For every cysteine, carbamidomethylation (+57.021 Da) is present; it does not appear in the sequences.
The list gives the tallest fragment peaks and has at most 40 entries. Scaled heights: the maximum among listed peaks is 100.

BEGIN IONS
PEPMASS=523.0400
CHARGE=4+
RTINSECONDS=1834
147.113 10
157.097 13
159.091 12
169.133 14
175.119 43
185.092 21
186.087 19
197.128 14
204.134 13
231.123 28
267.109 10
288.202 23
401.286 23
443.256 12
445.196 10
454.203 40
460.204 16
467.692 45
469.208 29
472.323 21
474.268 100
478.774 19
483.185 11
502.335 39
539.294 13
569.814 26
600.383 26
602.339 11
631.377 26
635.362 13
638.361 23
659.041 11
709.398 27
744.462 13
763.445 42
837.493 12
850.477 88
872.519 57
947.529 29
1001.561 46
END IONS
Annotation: 175.119 = y(1) | 186.087 = b(2) | 288.202 = y(2) | 401.286 = y(3) | 502.335 = y(4) | 569.814 = y(10)++ | 602.339 = y(16)+++ | 631.377 = y(5) | 635.362 = y(17)+++ | 659.041 = y(18)+++ | 744.462 = y(6) | 872.519 = y(8) | 1001.561 = y(9)
Leading candidate: [+43.0058]-AAVGRPLDKHEGALETLLR (90%)
Monoisotopic mass: 2088.1440 Da | Precursor mass error: -6.3 ppm | Intensity explained: 33% | Species: Homo sapiens | Observed mass: 2088.131 Da | Stretches of unproven order: G4-K9, G12-A13

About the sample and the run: Sample source (organism): Homo sapiens. Proteolysis was carried out with trypsin. Fragmentation type: HCD.